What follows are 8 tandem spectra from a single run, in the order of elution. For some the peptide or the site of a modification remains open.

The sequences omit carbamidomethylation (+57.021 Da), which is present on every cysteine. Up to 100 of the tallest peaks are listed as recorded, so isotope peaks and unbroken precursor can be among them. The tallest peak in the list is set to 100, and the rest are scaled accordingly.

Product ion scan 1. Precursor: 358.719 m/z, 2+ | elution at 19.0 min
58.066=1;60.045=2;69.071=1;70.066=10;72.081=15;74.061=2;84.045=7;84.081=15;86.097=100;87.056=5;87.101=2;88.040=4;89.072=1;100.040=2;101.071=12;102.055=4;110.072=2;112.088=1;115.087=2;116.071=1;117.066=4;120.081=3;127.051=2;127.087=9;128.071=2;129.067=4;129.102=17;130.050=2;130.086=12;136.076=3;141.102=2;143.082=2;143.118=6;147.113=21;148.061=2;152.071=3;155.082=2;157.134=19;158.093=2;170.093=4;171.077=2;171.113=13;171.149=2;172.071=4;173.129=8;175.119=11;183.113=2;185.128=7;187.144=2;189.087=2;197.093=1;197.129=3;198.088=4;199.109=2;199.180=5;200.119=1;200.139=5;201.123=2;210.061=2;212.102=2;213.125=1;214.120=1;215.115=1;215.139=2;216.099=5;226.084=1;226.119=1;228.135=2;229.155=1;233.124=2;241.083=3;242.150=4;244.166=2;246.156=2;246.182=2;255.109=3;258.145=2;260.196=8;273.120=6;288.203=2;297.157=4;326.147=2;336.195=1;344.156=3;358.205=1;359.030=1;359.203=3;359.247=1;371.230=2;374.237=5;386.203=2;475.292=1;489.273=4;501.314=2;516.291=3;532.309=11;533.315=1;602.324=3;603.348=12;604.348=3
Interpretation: LAGSQLK
How sure: likely, 65%
Measured neutral mass: 715.423 Da
Peak labels: 86.10 immonium L/I; 147.11 y1; 157.13 a2; 129.10 y1-H2O; 84.08 immonium K-NH3; 603.35 y6; 130.09 y1-NH3; 101.07 immonium Q; 532.31 y5; 260.20 y2; 185.13 b2; 84.05 immonium Q-NH3; 273.12 internal GSQ; 216.10 internal AGS; 198.09 internal AGS-H2O; 242.15 b3; 344.16 internal AGSQ; 255.11 internal GSQ-H2O; 604.35 y6 iso1; 258.15 y5-NH3++; 87.10 immonium L/I iso1; 371.23 y3-NH3; 60.05 immonium S; 386.20 internal GSQL; 533.32 y5 iso1; 475.29 y4

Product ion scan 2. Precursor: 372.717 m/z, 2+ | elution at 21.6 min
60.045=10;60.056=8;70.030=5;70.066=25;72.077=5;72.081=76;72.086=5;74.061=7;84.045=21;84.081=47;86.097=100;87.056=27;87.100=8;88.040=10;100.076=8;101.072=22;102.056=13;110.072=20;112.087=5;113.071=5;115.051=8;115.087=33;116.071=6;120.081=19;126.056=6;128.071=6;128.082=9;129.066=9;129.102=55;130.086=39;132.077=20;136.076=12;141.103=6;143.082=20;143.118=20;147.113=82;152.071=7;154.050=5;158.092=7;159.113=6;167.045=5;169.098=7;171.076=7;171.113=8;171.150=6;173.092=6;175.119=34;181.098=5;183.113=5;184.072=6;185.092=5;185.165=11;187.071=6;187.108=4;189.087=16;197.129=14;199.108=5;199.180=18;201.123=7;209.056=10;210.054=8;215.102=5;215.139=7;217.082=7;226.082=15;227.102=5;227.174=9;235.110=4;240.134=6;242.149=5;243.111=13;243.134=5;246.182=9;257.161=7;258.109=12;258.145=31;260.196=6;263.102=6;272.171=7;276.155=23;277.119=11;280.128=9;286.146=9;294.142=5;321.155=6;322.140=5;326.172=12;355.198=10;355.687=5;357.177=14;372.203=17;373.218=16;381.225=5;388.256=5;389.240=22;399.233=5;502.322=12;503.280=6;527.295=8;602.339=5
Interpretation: AAVDAAVK
How sure: possible, 50%
Measured neutral mass: 743.419 Da
Peak labels: 147.11 y1; 72.08 immonium V; 129.10 y1-H2O; 84.08 immonium K-NH3; 130.09 y1-NH3; 115.09 a2; 143.08 b2; 357.18 b4; 258.11 internal DAA; 88.04 immonium D; 246.18 y2; 503.28 y5; 242.15 b3; 388.26 y4

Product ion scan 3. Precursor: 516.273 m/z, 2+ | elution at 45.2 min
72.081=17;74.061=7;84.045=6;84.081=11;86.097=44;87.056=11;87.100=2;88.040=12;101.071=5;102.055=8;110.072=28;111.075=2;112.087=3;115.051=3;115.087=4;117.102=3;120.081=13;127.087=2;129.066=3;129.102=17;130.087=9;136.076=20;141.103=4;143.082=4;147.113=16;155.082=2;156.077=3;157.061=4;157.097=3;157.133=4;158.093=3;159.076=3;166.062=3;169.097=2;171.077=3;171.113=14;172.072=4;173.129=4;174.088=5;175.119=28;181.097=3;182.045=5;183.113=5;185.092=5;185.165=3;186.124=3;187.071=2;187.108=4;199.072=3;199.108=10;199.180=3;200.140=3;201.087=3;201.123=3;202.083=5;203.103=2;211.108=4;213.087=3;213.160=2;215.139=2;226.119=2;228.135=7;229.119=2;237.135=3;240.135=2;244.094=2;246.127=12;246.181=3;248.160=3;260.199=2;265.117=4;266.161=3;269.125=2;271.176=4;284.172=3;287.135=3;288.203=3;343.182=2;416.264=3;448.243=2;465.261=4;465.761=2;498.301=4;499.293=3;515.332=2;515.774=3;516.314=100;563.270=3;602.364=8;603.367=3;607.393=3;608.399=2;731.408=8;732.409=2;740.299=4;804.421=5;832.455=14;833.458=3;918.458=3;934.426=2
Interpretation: INLQDAETK
How sure: likely, 80%
Measured neutral mass: 1030.531 Da
Peak labels: 86.10 immonium L/I; 129.10 y1-H2O; 147.11 y1; 88.04 immonium D; 87.06 immonium N; 84.08 immonium K-NH3; 130.09 y1-NH3; 102.06 immonium E; 228.14 b2; 74.06 immonium T; 84.05 immonium E-H2O; 101.07 immonium Q; 804.42 y7; 211.11 b2-NH3; 200.14 a2; 563.27 y5; 248.16 y2; 918.46 y8; 448.24 y4; 87.10 immonium L/I iso1

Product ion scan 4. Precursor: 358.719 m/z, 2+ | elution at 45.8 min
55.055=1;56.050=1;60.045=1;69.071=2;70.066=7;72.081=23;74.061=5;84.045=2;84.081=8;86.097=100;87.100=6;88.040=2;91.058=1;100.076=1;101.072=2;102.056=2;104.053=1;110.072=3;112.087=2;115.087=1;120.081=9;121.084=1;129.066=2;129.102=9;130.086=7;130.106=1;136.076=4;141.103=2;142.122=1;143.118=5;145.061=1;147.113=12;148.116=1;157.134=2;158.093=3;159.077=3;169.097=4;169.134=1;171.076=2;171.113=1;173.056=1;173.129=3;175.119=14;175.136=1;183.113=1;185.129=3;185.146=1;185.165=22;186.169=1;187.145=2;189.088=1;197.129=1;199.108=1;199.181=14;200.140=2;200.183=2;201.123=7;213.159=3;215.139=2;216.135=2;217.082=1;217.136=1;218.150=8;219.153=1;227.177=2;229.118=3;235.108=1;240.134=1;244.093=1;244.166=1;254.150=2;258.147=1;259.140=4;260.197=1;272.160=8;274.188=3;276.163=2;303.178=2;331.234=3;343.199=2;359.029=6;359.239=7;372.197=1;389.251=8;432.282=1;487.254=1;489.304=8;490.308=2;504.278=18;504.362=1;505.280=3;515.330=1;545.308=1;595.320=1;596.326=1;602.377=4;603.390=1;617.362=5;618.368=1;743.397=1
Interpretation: no reliable match
Measured neutral mass: 715.423 Da

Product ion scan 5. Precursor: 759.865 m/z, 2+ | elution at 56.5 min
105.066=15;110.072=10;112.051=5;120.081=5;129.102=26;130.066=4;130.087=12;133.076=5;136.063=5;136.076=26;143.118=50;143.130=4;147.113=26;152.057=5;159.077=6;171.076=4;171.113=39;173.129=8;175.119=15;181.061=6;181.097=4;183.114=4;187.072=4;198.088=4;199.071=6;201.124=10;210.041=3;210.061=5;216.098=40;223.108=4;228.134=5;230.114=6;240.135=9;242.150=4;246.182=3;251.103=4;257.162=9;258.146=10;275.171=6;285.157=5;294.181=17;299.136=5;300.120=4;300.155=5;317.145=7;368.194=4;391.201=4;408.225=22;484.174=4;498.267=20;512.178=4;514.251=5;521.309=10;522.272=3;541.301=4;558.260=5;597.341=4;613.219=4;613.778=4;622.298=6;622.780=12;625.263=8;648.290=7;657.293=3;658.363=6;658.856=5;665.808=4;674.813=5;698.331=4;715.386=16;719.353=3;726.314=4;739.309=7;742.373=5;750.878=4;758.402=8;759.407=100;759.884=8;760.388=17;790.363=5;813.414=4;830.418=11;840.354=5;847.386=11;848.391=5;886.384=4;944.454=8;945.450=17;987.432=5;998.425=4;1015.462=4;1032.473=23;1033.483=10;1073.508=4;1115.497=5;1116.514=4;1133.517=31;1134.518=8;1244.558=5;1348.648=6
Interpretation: not identified
Measured neutral mass: 1517.715 Da

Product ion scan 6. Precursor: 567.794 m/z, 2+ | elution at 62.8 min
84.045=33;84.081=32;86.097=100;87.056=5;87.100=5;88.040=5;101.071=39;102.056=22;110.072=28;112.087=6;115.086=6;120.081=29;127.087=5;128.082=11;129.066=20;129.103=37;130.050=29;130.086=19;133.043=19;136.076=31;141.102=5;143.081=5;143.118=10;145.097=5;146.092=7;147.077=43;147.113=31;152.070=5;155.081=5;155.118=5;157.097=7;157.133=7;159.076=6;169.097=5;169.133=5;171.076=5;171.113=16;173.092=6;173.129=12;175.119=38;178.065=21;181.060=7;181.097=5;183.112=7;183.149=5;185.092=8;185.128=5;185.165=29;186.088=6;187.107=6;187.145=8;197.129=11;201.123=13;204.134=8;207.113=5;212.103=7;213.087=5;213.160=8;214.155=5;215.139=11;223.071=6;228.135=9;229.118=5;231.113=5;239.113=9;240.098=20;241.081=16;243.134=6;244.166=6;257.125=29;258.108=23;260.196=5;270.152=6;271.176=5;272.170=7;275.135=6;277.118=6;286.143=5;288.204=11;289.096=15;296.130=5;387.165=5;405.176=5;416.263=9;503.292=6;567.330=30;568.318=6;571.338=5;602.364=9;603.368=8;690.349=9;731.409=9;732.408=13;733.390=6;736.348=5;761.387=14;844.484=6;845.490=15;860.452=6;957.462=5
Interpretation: no reliable match
Measured neutral mass: 1133.573 Da
A peptide near this m/z would explain some peaks: CQIEVSQIR (2+), giving 175.12 y1; 288.20 y2; 289.10 b2; 416.26 y3; 503.29 y4; 602.36 y5; 731.41 y6; 844.48 y7

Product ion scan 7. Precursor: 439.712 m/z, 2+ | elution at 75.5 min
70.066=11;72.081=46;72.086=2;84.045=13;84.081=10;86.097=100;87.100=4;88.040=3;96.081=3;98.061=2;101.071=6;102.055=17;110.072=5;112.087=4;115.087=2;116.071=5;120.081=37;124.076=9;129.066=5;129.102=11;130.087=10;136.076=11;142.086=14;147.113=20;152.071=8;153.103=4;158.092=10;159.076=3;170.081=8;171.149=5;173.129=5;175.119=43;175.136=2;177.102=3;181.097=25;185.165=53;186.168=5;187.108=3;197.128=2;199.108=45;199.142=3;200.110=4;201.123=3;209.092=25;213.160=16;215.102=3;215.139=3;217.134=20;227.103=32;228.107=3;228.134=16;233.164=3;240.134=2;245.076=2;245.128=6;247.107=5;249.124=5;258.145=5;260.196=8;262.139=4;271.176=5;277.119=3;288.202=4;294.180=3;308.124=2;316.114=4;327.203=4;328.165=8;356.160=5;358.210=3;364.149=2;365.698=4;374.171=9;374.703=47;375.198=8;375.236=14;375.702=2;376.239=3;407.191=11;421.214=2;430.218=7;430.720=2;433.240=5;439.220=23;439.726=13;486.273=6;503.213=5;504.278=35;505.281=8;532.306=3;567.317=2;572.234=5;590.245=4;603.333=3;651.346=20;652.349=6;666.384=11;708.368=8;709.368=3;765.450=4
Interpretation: no peptide assigned
Measured neutral mass: 877.409 Da

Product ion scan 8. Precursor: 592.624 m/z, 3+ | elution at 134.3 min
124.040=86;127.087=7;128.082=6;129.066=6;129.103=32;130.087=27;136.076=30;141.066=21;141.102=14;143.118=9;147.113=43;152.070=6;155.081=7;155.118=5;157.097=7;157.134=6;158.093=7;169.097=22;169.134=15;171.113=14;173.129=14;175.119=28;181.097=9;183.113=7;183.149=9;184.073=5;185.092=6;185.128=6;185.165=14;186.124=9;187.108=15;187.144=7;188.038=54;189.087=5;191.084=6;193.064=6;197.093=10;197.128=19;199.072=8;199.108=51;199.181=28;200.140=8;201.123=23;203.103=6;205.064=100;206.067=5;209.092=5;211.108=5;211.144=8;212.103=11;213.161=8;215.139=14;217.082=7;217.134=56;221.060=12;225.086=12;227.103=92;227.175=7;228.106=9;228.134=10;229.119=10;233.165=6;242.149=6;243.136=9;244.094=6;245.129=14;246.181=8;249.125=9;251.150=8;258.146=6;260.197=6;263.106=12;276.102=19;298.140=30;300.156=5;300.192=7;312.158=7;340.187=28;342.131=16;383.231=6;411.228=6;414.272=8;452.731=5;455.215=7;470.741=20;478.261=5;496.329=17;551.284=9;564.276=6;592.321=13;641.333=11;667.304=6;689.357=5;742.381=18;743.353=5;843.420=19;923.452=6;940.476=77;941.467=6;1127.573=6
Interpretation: no reliable match
Measured neutral mass: 1774.850 Da

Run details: Species in the dataset: Caenorhabditis elegans and Homo sapiens. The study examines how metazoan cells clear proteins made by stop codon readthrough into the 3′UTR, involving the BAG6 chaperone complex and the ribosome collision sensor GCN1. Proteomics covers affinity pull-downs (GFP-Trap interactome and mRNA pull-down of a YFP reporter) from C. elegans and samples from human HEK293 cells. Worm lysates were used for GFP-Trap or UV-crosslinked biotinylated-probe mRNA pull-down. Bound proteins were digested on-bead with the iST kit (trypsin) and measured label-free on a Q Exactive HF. Digested with trypsin. The spectra come from Q Exactive HF, and fragmentation was by HCD.